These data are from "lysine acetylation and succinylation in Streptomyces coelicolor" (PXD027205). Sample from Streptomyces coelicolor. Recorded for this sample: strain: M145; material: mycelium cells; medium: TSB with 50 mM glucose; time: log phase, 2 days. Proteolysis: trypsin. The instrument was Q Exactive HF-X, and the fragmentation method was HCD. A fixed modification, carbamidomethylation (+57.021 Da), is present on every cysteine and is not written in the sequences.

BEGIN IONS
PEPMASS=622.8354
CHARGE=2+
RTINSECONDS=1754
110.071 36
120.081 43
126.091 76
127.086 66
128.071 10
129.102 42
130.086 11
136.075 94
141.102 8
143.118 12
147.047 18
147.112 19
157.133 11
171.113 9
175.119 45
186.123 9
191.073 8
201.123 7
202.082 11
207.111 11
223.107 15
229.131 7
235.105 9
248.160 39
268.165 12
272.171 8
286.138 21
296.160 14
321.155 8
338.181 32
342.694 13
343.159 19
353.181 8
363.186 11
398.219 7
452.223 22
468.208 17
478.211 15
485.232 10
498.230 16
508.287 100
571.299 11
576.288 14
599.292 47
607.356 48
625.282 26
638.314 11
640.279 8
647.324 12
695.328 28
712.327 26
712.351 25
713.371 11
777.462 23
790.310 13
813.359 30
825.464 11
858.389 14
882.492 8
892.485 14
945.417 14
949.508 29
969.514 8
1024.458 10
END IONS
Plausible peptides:
* (pyro)-QALGDK(ac)VGIYR (prob. 99%)
Modifications: cyclisation to pyroglutamate on the N-terminus and acetylation on K6; Mass error: +0.1 ppm; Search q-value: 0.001; From protein: Imidazoleglycerol-phosphate dehydratase (hisB, P16247); Residues: 81-91; Taxon: Streptomyces coelicolor; Precursor neutral mass: 1243.656 Da
Peak labels: imm. K(ac)-NH3 = 126.091, imm. Y = 136.075, imm. K(ac) = 143.118, y1 = 175.119, a3 = 268.165, internal LGD = 286.138, b3 = 296.160, y2-NH3 = 321.155, y2 = 338.181, internal GDK(ac) = 343.159, b4 = 353.181, b5 = 468.208, y4 = 508.287, y5 = 607.356, b6 = 638.314, y6 = 777.462, y7 = 892.485, y8 = 949.508